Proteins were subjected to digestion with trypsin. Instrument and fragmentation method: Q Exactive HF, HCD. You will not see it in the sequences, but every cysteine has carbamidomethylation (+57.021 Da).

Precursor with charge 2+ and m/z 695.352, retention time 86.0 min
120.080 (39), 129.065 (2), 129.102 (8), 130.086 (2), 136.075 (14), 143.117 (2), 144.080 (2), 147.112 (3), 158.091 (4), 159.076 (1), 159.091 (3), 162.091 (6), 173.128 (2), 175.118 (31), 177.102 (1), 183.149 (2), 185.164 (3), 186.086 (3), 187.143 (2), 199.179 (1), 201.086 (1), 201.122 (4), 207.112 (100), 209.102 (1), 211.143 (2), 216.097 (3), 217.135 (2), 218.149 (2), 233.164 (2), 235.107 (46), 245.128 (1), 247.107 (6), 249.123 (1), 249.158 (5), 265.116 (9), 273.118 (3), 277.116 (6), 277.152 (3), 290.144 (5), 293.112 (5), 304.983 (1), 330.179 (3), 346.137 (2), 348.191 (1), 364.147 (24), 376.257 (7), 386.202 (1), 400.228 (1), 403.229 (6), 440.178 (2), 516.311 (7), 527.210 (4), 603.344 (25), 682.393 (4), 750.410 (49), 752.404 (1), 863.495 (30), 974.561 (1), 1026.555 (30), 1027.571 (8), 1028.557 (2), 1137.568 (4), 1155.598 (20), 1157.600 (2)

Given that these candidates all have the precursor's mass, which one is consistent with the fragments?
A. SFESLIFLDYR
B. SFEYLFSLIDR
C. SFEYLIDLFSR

Best fit: B

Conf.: 99%
Explained peaks:
| m/z | ion |
|---|---|
| 207.112 | a_2+ |
| 750.410 | y_6+ |
| 235.107 | b_2+ |
| 120.080 | F immonium |
| 175.118 | y_1+ |
| 1026.555 | y_8+ |
| 863.495 | y_7+ |
| 603.344 | y_5+ |
| 364.147 | b_3+ |
| 1155.598 | y_9+ |
| 136.075 | Y immonium |
| 265.116 | int. EY-CO |
| 516.311 | y_4+ |
| 403.229 | y_3+ |
| 277.116 | int. FE |
| 249.158 | int. YL-CO |
| 293.112 | int. EY |
| 290.144 | y_2+ |
| 527.210 | b_4+ |
| 158.091 | y_1-NH3+ |
| 201.122 | int. SL |
| 330.179 | int. LFS-H2O |
| 277.152 | int. YL |
| 273.118 | y_2-NH3+ |
| 346.137 | b_3-H2O+ |
| 173.128 | int. SL-CO |
| 440.178 | int. FEY |
| 386.202 | y_3-NH3+ |
| 249.123 | int. FE-CO |
| 348.191 | int. LFS |